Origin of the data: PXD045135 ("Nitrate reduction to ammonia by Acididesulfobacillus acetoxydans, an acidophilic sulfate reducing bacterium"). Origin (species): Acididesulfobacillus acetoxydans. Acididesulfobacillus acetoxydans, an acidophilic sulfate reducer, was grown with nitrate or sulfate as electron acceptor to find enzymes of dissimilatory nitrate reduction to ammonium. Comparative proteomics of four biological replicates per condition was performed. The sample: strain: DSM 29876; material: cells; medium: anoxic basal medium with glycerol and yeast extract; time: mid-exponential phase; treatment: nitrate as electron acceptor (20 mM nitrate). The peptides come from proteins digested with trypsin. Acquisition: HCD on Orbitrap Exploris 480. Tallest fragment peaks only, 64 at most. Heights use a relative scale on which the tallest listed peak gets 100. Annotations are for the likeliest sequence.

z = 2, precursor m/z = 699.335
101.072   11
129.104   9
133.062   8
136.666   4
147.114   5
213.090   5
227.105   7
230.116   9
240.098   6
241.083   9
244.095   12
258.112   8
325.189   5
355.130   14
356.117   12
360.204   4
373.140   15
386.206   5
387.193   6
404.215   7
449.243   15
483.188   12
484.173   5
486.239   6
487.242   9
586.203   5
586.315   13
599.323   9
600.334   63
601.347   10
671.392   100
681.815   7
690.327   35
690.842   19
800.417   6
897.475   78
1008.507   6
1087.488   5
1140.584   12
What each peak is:
  897.48 y8+
  600.33 y5+
  690.33 prec-H2O++
  373.14 b3+
  449.24 y8++
  355.13 b3-H2O+
  1140.58 y10+
  356.12 b3-NH3+
  244.10 internal DQ
  483.19 b4-H2O+
  101.07 a1+
  230.12 a2+
  129.10 y1-H2O+
  241.08 b2-NH3+
  258.11 b2+
  227.11 internal PE
  404.22 y3+
  240.10 b2-H2O+
  800.42 y7+
  1008.51 y9-NH3+
  387.19 y3-NH3+
  147.11 y1+
  386.21 y3-H2O+
  484.17 b4-NH3+
  325.19 internal PVQ
Proposed peptide: QEDQPEAPVQEK, probability 0.99
PTMs: none; Formula: C58H92N16O24; Monoisotopic mass: 1396.6470 Da; Bond coverage: 7 of 11; Protein match: Negative regulator of genetic competence (DEACI_0239, A0A8S0Y094); Taxon: Acididesulfobacillus acetoxydans; Precursor neutral mass: 1396.655 Da; Order not fixed by the main ion series: Q1-E2, E6-A7, P8-V9, Q10-E11